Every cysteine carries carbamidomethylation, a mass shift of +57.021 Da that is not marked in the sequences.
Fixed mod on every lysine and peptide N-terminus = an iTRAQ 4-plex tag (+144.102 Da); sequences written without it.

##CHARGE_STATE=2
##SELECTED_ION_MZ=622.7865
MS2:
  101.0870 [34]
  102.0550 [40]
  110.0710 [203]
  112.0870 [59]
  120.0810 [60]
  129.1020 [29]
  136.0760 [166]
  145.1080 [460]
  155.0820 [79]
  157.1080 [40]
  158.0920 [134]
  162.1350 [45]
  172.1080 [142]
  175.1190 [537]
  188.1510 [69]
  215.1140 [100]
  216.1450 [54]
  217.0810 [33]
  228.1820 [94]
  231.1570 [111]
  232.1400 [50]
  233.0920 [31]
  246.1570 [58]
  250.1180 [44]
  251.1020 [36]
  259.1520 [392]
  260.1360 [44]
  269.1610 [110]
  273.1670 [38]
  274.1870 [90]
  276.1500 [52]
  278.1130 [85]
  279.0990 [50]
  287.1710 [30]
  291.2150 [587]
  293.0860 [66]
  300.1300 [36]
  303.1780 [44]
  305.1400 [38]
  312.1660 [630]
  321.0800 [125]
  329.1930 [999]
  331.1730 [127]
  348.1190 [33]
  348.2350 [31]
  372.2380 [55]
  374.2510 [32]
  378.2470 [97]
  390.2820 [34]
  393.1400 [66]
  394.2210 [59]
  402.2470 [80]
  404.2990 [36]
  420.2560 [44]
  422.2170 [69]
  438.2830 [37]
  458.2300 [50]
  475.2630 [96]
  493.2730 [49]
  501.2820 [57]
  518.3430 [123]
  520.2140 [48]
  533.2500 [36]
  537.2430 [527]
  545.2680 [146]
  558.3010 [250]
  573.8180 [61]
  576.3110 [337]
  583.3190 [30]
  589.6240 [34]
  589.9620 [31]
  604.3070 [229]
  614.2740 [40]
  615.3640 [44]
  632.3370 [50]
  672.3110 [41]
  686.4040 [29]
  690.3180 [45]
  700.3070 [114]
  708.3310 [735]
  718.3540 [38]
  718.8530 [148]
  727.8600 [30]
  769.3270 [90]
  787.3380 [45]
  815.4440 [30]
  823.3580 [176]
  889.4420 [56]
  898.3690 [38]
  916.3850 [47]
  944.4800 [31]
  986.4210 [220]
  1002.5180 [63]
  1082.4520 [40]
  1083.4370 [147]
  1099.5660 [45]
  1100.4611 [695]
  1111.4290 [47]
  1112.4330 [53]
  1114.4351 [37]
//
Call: NYDYSEPGR (prob. 0.99)
Molecular formula: C51[13C]3H77N14[15N]O19
Error: -0.5 ppm
Matched intensity: 52%
Protein: Ubiquitin carboxyl-terminal hydrolase 15 (Usp15, Q8R5H1)
Protein positions: 273-281
Protein's organism: Mus musculus
Precursor neutral mass: 1243.558 Da
Stretches of unproven order: none
Ion assignments:
ion	m/z
y1 +R	175.12
y2 +G	232.14
y3 +P	329.19
y5 +SE	545.27
y6 +Y	708.33
y7 +D	823.36
y8 +Y	986.42
b1 +N	259.15
b2 +Y	422.22
b3 +D	537.24
b4 +Y	700.31
b5 +S	787.34
b6 +E	916.39
y1-H2O	157.11
y1-NH3	158.09
y2-NH3	215.11
y3-NH3	312.17
y6-H2O	690.32
b3-NH3	520.21
b5-H2O	769.33
b6-H2O	898.37
a1	231.16
a2	394.22
a4	672.31
prec-NH3²⁺	614.27
PG internal	155.08
SE internal	217.08
YS-H2O internal	233.09
YS internal	251.10
YD internal	279.10
imm E	102.06
imm R-NH3	112.09
imm Y	136.08
intact tag	145.11

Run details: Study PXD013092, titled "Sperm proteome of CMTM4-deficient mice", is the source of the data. Organism of origin: Mus musculus. Sample details: material: sperm; itraq mix: Cmtm4 knockout and wild type. Digestion enzyme: trypsin. Measurements were performed with Q Exactive as the instrument.